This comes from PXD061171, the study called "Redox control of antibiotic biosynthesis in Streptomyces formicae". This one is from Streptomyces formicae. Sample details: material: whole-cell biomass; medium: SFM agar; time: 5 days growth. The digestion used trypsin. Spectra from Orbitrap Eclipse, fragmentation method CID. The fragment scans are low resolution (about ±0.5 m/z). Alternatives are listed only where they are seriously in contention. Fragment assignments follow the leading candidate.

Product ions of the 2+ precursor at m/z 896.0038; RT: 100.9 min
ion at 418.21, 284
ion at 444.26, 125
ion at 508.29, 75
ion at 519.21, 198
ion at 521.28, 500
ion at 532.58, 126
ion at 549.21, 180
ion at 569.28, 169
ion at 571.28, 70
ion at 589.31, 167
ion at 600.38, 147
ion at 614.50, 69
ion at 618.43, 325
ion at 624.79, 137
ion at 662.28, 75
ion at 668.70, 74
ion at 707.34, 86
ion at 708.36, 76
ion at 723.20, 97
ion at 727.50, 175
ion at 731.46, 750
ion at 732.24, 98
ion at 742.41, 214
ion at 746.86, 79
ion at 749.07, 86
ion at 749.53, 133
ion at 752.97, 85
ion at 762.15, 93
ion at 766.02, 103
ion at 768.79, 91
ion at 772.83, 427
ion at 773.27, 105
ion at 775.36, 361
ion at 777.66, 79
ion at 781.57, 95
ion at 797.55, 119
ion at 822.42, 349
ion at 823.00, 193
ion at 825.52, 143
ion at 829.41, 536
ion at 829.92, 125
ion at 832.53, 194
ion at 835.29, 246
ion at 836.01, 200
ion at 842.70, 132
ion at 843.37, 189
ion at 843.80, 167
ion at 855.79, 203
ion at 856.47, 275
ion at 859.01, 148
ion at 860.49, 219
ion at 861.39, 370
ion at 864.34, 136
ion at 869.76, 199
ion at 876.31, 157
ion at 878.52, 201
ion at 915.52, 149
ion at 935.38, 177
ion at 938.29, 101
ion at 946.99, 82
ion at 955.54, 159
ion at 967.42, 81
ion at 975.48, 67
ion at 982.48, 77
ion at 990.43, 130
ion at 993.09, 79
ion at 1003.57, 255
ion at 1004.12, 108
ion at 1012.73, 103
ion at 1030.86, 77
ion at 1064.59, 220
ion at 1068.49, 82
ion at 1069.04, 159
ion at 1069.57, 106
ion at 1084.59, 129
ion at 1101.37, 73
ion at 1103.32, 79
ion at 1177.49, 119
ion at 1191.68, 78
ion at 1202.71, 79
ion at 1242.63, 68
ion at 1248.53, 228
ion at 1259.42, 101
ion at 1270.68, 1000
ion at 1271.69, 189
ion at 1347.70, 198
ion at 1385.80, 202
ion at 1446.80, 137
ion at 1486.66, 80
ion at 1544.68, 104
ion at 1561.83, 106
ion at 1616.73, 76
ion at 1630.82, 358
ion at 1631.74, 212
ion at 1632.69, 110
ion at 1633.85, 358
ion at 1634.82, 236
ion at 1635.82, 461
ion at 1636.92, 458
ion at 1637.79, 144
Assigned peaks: y4 444.26; b2 521.28; y6 614.50; b3 707.34; y7 727.50; y8 856.47; b5 935.38; y9 955.54; b6 1064.59; y10 1084.59; b7 1177.49; b8 1248.53; y11 1270.68; y11 isotope 1271.69; b9 1347.70; y12 1385.80; b10 1446.80; b12 1616.73
Proposed sequence: [TMTpro]-TDWEVELAVVIGR
Match probability: 0.99
Molecular formula: C75[13C]7H132N18[15N]2O24; Precursor mass error: +1.8 ppm; Explained intensity: 23%; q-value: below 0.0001